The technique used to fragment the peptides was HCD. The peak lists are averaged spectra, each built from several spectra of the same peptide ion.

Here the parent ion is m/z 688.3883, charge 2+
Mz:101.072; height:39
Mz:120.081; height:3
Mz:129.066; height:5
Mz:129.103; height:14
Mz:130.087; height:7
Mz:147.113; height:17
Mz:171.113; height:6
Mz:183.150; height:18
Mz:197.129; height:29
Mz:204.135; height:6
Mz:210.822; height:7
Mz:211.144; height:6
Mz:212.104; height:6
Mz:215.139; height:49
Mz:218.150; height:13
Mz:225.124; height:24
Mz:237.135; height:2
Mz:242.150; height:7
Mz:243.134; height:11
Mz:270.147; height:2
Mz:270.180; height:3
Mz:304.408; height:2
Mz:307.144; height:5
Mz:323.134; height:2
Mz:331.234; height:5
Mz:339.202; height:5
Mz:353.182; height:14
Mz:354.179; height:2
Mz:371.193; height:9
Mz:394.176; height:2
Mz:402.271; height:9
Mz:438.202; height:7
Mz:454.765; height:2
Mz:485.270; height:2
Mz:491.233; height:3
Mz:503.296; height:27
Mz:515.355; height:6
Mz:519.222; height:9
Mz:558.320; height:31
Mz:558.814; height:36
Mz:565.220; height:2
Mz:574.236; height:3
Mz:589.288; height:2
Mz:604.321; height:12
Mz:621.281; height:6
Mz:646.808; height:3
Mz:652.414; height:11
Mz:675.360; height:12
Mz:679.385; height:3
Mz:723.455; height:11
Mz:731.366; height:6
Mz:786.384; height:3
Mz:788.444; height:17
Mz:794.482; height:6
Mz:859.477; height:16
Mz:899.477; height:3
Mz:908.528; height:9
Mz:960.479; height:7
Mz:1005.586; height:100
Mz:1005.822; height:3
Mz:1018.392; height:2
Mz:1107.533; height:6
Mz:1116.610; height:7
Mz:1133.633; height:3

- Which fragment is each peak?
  {"immonium Q": 101.07, "y1-18": 129.10, "y1-17": 130.09, "y1": 147.11, "int. PN": 212.10, "a2": 215.14, "y2": 218.15, "b2-18": 225.12, "int. IQ": 242.15, "b2": 243.13, "y3": 331.23, "int. IQP": 339.20, "b3-18": 353.18, "int. PNAA": 354.18, "b3": 371.19, "y4": 402.27, "y9^2": 454.77, "int. PNAAH": 491.23, "y10^2": 503.30, "y5": 515.36, "y11-17^2": 558.81, "int. PNAAHL": 604.32, "y6": 652.41, "prec-18^2": 679.39, "y7": 723.46, "y8": 794.48, "y9": 908.53, "y10": 1005.59, "y11-17": 1116.61, "y11": 1133.63}

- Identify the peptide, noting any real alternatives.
  EIQPNAAHLALAK, very strong

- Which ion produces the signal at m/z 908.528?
  The ion observed at m/z 908.528 is y9. It represents the last 9 residues (NAAHLALAK), charge 1+.

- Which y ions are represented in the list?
  y1, y2, y3, y4, y5, y6, y7, y8, y9, y10 and y11.